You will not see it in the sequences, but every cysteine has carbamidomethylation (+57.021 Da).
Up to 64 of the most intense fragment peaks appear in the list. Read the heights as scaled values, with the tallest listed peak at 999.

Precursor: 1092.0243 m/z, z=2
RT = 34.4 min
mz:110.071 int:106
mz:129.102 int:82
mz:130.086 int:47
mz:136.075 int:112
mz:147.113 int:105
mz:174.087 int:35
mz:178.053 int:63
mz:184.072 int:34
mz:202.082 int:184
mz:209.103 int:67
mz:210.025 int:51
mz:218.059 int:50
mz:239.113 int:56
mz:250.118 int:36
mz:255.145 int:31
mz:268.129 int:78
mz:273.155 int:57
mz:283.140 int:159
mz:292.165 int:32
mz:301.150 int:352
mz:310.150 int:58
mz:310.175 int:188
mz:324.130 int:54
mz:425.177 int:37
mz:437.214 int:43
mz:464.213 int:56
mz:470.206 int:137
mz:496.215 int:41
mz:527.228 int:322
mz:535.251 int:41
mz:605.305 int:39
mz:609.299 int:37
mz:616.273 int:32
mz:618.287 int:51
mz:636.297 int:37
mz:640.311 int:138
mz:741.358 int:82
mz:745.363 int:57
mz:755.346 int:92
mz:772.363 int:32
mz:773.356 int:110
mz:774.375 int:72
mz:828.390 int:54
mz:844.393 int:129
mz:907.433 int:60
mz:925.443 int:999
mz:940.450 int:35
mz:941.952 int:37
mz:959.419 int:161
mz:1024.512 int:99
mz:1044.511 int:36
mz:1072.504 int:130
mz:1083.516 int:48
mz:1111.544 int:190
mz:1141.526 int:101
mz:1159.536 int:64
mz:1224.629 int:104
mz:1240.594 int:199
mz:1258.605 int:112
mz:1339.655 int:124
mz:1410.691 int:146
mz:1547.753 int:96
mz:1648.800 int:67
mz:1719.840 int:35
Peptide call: NSVYATHADISVPSTLGCYK (prob. 99%)
Molecular formula: C95H147N25O32S | Theoretical neutral mass: 2182.0365 Da | Error: -1.1 ppm | Explained intensity: 93% | Bonds covered: 18 of 19 | Observed mass: 2182.034 Da | Order taken from the database: N1-S2
Assigned peaks:
mz:110.071 int:106 <Imm-H>
mz:129.102 int:82 <y1-H2O>
mz:130.086 int:47 <y1-NH3>
mz:136.075 int:112 <Imm-Y>
mz:147.113 int:105 <y1>
mz:174.087 int:35 <a2>
mz:178.053 int:63 <n/a>
mz:184.072 int:34 <b2-H2O>
mz:202.082 int:184 <b2>
mz:209.103 int:67 <internal HA>
mz:210.025 int:51 <n/a>
mz:218.059 int:50 <internal GC>
mz:239.113 int:56 <internal TH>
mz:250.118 int:36 <n/a>
mz:255.145 int:31 <n/a>
mz:268.129 int:78 <n/a>
mz:273.155 int:57 <a3>
mz:283.140 int:159 <b3-H2O>
mz:292.165 int:32 <y2-H2O>
mz:301.150 int:352 <b3>
mz:310.150 int:58 <internal ATH>
mz:310.175 int:188 <y2>
mz:324.130 int:54 <internal HAD>
mz:425.177 int:37 <internal THAD>
mz:437.214 int:43 <internal HADI>
mz:464.213 int:56 <b4>
mz:470.206 int:137 <y3>
mz:496.215 int:41 <n/a>
mz:527.228 int:322 <y4>
mz:535.251 int:41 <b5>
mz:605.305 int:39 <n/a>
mz:609.299 int:37 <n/a>
mz:616.273 int:32 <internal PSTLGC>
mz:618.287 int:51 <b6-H2O>
mz:636.297 int:37 <b6>
mz:640.311 int:138 <y5>
mz:741.358 int:82 <y6>
mz:745.363 int:57 <a7>
mz:755.346 int:92 <b7-H2O>
mz:772.363 int:32 <n/a>
mz:773.356 int:110 <b7>
mz:774.375 int:72 <y14 2+>
mz:828.390 int:54 <y7>
mz:844.393 int:129 <b8>
mz:907.433 int:60 <y8-H2O>
mz:925.443 int:999 <y8>
mz:940.450 int:35 <n/a>
mz:941.952 int:37 <y17 2+>
mz:959.419 int:161 <b9>
mz:1024.512 int:99 <y9>
mz:1044.511 int:36 <a10>
mz:1072.504 int:130 <b10>
mz:1083.516 int:48 <prec-NH3 2+>
mz:1111.544 int:190 <y10>
mz:1141.526 int:101 <b11-H2O>
mz:1159.536 int:64 <b11>
mz:1224.629 int:104 <y11>
mz:1240.594 int:199 <b12-H2O>
mz:1258.605 int:112 <b12>
mz:1339.655 int:124 <y12>
mz:1410.691 int:146 <y13>
mz:1547.753 int:96 <y14>
mz:1648.800 int:67 <y15>
mz:1719.840 int:35 <y16>

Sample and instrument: The material is from Macrostomum lignano. enzyme=trypsin. Tandem mass spectra were obtained on Q Exactive by means of HCD fragmentation.